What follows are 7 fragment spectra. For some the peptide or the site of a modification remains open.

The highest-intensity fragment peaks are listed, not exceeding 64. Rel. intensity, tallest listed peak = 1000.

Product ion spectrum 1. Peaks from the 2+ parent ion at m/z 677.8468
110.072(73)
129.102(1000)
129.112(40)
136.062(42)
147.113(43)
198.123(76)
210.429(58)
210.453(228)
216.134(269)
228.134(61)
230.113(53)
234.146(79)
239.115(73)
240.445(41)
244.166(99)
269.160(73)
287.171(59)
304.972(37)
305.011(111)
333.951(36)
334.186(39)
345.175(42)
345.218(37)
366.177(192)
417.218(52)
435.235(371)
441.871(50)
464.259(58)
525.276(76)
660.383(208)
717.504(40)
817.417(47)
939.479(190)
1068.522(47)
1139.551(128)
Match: SKAEAE(me)SLYQSK, probability 80%; or something unlisted, probability 20%
Annotation: y1-H2O = 129.102 | b2 = 216.134 | y8 = 939.479 | y10 = 1139.551 | y2 = 234.146 | b2-H2O = 198.123 | b3-H2O = 269.160 | b3 = 287.171 | y9 = 1068.522 | y1 = 147.113 | y3-NH3 = 345.175

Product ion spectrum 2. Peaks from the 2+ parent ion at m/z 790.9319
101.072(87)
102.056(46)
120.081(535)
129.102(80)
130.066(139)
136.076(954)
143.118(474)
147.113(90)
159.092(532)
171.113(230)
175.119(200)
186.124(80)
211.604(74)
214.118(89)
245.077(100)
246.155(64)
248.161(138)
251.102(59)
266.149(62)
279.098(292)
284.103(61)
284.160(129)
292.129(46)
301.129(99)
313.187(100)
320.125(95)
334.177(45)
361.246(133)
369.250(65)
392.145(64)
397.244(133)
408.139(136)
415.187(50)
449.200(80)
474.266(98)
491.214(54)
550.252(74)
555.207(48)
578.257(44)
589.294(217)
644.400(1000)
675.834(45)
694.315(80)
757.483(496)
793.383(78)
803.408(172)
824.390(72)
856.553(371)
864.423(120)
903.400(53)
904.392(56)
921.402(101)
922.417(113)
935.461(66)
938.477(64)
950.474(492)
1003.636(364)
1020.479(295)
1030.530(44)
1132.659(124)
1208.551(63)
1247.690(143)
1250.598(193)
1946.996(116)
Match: GIYDEFVIPSVITK, probability 99%
Molecular formula: C75H117N15O22; Intensity explained: 56%; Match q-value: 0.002; Protein's organism: Bacillus subtilis
Annotation: y6 = 644.400 | immonium Y = 136.076 | immonium F = 120.081 | y7 = 757.483 | a2 = 143.118 | y8 = 856.553 | int(YD) = 279.098 | b2 = 171.113 | y11 = 1247.690 | y2 = 248.161 | int(YDE) = 408.139 | y3 = 361.246 | int(VIPS) = 397.244 | int(PSV) = 284.160 | y10 = 1132.659 | int(DE) = 245.077 | y1 = 147.113 | y1-H2O = 129.102 | b4 = 449.200 | b7 = 824.390 | int(DEF) = 392.145 | int(PSV-H2O) = 266.149 | int(YD-CO) = 251.102 | int(DEFV) = 491.214 | int(YDEF) = 555.207 | immonium E = 102.056 | b3 = 334.177

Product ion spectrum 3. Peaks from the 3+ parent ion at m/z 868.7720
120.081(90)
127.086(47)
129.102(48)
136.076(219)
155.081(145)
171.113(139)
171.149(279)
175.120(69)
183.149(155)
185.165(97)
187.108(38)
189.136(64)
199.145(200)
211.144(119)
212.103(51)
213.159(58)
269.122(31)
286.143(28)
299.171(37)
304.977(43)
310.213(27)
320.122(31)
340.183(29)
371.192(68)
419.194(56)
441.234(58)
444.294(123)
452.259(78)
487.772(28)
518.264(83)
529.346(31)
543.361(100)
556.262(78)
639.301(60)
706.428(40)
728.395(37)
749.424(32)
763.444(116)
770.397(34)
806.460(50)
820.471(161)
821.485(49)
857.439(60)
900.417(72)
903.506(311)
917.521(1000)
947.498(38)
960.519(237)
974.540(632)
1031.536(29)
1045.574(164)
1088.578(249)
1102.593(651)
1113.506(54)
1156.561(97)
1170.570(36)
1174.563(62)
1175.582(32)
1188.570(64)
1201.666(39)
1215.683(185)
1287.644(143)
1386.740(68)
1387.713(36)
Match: GGVYVVIGGAGYIGEAWSEYMIRR via the M+1 peak, probability 25%; or GIGYLGVGISGGEVGALTGPSIM(ox)PGGDR via the M+1 peak, probability 20%; or something unlisted, probability 55%
Annotation under the best match: immonium Y = 136.076 | y1 = 175.120

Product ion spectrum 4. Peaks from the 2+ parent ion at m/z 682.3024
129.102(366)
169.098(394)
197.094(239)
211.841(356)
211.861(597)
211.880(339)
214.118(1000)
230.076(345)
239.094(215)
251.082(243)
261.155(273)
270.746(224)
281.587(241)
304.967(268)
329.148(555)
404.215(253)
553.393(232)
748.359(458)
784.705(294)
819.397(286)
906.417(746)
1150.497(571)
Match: VNDESASEQE(me)NK, probability 80%; or VNDESASE(me)QENK, probability 5%
Protein's organism: Bacillus subtilis
Annotation under the best match: b2 = 214.118 | y8 = 906.417 | y10 = 1150.497 | b3 = 329.148 | y6 = 748.359 | y1-H2O = 129.102 | y7 = 819.397 | y2 = 261.155 | y3 = 404.215 | b2-NH3 = 197.094

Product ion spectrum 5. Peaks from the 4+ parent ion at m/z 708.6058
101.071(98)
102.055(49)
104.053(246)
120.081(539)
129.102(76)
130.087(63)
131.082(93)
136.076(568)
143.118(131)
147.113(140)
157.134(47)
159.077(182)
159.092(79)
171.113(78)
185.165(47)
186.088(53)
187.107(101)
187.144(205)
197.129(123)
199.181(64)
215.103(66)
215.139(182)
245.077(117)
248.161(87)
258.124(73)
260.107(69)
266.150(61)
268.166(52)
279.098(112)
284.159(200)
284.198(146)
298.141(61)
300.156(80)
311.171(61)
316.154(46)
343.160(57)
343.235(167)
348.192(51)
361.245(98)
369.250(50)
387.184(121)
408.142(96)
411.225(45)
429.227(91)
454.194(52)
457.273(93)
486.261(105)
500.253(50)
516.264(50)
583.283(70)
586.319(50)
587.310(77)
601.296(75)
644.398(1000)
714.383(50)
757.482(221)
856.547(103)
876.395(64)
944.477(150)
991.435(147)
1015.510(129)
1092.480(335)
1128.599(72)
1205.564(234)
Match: SALDVVDDSYANGIYDEFVIPSVITK via the M+1 peak, probability 70%; or SALDVVDDSYAN(deam)GIYDEFVIPSVITK, probability 20%
Protein's organism: Bacillus subtilis
Annotation under the best match: y6 = 644.398 | immonium Y = 136.076 | immonium F = 120.081 | y7 = 757.482 | int(IT-CO) = 187.144 | int(PSV) = 284.159 | int(IT) = 215.139 | b2 = 159.077 | y3-H2O = 343.235 | y1 = 147.113 | int(GI-CO) = 143.118 | int(IT-H2O) = 197.129 | b4 = 387.184 | int(DE) = 245.077 | int(YD) = 279.098 | b5 = 486.261 | y8 = 856.547 | int(SV) = 187.107 | y3 = 361.245 | int(YDE) = 408.142 | a2 = 131.082 | y2 = 248.161 | int(ALD) = 300.156 | int(GI) = 171.113 | y1-H2O = 129.102 | int(DV) = 215.103 | y1-NH3 = 130.087 | int(PSV-H2O) = 266.150 | int(AN) = 186.088 | immonium E = 102.055

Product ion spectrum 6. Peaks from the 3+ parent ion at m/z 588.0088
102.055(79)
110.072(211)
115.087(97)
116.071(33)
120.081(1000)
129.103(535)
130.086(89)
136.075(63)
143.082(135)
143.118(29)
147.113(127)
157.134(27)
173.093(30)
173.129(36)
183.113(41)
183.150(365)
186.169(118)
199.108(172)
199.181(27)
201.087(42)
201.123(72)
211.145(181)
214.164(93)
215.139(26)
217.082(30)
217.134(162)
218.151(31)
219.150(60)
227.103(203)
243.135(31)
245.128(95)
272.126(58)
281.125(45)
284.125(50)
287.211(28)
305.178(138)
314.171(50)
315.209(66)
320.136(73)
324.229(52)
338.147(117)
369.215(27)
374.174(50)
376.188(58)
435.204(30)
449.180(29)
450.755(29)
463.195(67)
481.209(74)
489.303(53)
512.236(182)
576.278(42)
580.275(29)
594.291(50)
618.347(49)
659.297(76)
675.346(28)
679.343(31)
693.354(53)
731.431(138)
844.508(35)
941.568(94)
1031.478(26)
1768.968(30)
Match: EAHE(me)LVKPILEAISAK, probability 90%
Molecular formula: C80H136N20O24; Intensity explained: 38%; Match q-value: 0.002; Protein's organism: Bacillus subtilis
Annotation: y1-H2O = 129.103 | immonium H = 110.072 | y7 = 731.431 | y3 = 305.178 | y1 = 147.113 | b3 = 338.147 | y9 = 941.568 | y1-NH3 = 130.086 | a1 = 102.055 | b4 = 481.209 | b3-H2O = 320.136 | y2-NH3 = 201.123 | b4-H2O = 463.195 | b6 = 693.354 | y5 = 489.303 | int(PIL) = 324.229 | int(LEA) = 314.171 | b5 = 594.291 | y6 = 618.347 | b2 = 201.087 | b5-H2O = 576.278 | y8 = 844.508 | y2 = 218.151 | a2 = 173.093 | b8-H2O(2+) = 450.755 | b6-H2O = 675.346

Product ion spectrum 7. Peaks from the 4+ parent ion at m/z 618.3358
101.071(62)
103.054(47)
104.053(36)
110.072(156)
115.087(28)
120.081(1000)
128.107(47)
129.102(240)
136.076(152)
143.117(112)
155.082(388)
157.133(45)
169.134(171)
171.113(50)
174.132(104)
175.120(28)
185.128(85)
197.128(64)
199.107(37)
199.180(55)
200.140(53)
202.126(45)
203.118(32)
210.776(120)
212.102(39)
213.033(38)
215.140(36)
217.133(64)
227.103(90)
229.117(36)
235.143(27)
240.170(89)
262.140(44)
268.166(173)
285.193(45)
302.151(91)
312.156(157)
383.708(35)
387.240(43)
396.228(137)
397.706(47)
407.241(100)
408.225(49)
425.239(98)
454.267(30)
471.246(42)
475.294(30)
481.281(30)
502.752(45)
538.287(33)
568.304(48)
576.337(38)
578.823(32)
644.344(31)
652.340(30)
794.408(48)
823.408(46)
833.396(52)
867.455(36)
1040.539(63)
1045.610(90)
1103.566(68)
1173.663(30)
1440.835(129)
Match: PDKINPEIPVDLVIDHSVQVDK, probability 60%; or something unlisted, probability 40%
Annotation: y1-H2O = 129.102 | immonium H = 110.072 | y9 = 1040.539 | immonium Q = 101.071 | b7 = 794.408 | b7(2+) = 397.706 | y2 = 262.140 | b4 = 454.267

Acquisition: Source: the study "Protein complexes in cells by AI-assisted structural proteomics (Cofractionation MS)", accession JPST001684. The material is from Bacillus subtilis subsp. subtilis str. 168. The digest was prepared with trypsin. Acquisition instrument: Q Exactive.